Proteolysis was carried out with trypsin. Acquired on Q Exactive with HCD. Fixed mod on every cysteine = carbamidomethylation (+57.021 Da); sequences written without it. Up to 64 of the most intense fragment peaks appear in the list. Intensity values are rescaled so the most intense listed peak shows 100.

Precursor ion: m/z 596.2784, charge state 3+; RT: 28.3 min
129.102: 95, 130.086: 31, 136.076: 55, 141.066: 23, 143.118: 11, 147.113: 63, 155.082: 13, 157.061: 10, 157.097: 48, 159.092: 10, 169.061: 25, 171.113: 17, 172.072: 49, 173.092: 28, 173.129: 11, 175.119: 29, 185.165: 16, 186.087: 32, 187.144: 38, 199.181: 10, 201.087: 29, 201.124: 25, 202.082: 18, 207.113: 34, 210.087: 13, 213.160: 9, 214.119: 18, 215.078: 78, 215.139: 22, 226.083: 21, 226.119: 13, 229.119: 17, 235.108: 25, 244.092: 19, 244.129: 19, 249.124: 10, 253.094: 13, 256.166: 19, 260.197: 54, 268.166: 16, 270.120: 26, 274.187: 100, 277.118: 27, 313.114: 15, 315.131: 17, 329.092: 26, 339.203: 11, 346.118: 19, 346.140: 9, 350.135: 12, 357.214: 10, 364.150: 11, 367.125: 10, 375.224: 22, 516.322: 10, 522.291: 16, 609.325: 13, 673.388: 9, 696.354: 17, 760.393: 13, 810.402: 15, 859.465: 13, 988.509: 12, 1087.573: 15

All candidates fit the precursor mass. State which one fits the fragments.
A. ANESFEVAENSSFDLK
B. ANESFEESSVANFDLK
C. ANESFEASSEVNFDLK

The answer is ANESFEVAENSSFDLK, option A. Matched b and y ion counts: 9 for A, 6 for B and 6 for C.

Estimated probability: 99%
Matched peaks:
- y1-H2O, 129.102
- y1-NH3, 130.086
- y1, 147.113
- b2-NH3, 169.061
- b2, 186.087
- y2, 260.197
- b3, 315.131
- ESF-H2O internal, 346.140
- SFD internal, 350.135
- y3-H2O, 357.214
- ESF internal, 364.150
- y3, 375.224
- y4, 522.291
- y5, 609.325
- y6, 696.354
- y7, 810.402